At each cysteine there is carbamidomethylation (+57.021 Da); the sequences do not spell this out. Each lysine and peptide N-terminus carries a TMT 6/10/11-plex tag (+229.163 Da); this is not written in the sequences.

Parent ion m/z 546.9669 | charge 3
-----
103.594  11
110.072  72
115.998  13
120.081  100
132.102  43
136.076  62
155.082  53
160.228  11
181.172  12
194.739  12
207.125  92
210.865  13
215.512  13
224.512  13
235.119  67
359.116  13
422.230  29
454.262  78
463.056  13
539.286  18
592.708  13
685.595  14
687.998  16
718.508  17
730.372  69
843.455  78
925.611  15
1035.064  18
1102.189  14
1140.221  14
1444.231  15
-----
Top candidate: SHFELPHYPGLL
Probability correct: 0.65
Lower-ranked matches: none of these (0.35)
What each peak is: 132.102 -> y1, 454.262 -> b2, 730.372 -> b4, 843.455 -> b5, 422.230 -> b5++, 539.286 -> b7++, 155.082 -> int PG, 207.125 -> int PH-CO, 235.119 -> int PH, 110.072 -> imm. H, 120.081 -> imm. F, 136.076 -> imm. Y

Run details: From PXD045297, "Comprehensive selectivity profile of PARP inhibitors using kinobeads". The origin of the sample is Homo sapiens. Sample details: material: lysate mix of HEK293, K-562, HepG2 cells and placenta; method: kinobeads pull-down, TMT labelled. Digestion enzyme: trypsin.